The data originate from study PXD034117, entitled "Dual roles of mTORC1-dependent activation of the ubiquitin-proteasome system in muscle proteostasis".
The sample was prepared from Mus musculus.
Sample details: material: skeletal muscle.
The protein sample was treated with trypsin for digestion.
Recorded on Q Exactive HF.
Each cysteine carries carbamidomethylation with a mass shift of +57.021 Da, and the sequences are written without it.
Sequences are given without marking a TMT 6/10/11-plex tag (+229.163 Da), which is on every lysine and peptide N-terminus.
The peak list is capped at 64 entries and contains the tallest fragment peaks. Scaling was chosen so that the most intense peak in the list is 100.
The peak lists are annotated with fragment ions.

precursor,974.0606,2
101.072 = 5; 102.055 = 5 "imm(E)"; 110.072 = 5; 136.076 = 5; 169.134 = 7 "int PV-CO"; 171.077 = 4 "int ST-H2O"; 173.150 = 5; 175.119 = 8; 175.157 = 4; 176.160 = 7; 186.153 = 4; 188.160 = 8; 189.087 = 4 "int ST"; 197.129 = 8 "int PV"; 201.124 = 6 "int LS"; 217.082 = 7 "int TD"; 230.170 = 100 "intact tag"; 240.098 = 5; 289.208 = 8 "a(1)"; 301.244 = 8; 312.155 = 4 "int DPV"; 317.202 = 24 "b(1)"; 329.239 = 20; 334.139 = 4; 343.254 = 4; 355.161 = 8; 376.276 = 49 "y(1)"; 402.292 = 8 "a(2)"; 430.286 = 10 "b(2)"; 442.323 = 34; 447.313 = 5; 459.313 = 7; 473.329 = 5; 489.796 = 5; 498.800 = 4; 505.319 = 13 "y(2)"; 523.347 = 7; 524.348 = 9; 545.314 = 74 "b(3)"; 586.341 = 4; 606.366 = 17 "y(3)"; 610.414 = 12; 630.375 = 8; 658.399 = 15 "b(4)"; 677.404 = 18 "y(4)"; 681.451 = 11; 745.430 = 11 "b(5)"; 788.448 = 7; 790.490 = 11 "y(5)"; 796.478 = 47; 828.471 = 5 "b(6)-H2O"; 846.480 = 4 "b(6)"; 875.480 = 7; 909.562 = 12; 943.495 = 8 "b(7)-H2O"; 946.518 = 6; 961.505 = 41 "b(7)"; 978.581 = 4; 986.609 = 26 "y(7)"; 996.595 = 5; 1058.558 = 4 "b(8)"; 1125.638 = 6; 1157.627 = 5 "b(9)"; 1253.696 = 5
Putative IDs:
- SLDLSTDPVLATEK (0.99)
Chemical formula: C80[13C]8H149N17[15N]2O29; Calculated monoisotopic mass: 1946.0978 Da; Precursor mass error: +4.6 ppm; Explained intensity: 62%; Bonds covered: 13 of 13; Protein's organism: Mus musculus; Neutral mass: 1946.107 Da; Order not shown by the fragments: none
Looks chimeric with: VIPAADLSEQISTAGTEASGTGNM(+15.99)K [z=3] - b(2) 442.32, b(4) 610.41, b(5) 681.45, b(6) 796.48, b(7) 909.56, b(8) 996.60, b(9) 1125.64, b(10) 1253.70